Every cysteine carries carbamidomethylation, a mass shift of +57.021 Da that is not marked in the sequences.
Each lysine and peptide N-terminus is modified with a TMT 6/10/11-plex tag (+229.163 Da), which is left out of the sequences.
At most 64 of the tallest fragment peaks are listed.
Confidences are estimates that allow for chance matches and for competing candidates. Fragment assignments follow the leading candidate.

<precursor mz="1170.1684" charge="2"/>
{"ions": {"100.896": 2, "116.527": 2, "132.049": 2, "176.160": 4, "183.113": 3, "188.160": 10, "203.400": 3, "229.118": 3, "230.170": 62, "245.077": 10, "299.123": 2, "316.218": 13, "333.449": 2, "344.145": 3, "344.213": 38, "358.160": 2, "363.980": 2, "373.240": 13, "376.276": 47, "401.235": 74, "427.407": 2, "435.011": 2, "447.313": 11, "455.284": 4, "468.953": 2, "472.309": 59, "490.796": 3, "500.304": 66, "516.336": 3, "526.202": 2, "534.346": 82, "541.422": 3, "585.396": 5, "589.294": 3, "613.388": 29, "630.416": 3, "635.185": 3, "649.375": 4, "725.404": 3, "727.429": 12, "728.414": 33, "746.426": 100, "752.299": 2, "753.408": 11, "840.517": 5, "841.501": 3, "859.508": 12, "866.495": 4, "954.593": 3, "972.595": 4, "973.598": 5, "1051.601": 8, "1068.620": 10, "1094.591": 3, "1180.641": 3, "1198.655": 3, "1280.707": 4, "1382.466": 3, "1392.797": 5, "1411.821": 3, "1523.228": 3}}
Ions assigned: 376.276: y1 | 447.313: y2 | 534.346: y3 | 649.375: y4 | 746.426: y5 | 859.508: y6 | 972.595: y7 | 344.213: b1 | 401.235: b2 | 500.304: b3 | 613.388: b4 | 516.336: y3-H2O | 728.414: y5-H2O | 841.501: y6-H2O | 316.218: a1 | 373.240: a2 | 472.309: a3 | 585.396: a4 | 229.118: internal ID | 245.077: internal DE | 358.160: internal IDE | 230.170: intact tag | 973.598: y7 isotope
Sequence: NGVIHFIDELLIPDSAK
Certainty: 90%
Molecular formula: C102[13C]8H177N23[15N]2O30
Calculated monoisotopic mass: 2338.3302 Da
Matched intensity: 82%
Backbone bonds with an ion: 11 of 16
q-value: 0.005
Protein match: Transforming growth factor-beta-induced protein ig-h3 (Tgfbi, P82198)
Organism: Mus musculus
Specificity: one end was not made by the enzyme

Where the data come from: Sample origin: Mus musculus. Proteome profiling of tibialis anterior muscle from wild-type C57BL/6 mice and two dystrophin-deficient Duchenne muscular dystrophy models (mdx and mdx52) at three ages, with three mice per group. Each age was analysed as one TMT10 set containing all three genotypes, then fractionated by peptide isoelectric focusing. Recorded for this sample: strain: C57BL/6 background; material: tibialis anterior muscle; health: mixed: healthy and Duchenne muscular dystrophy models; time: 80 weeks of age; multiplexed genotypes: wild type, mdx, mdx52 (3 mice each); fraction: IEF fraction 53. Peptides were produced with trypsin as the protease. Mass spectrometer Q Exactive, fragmentation HCD.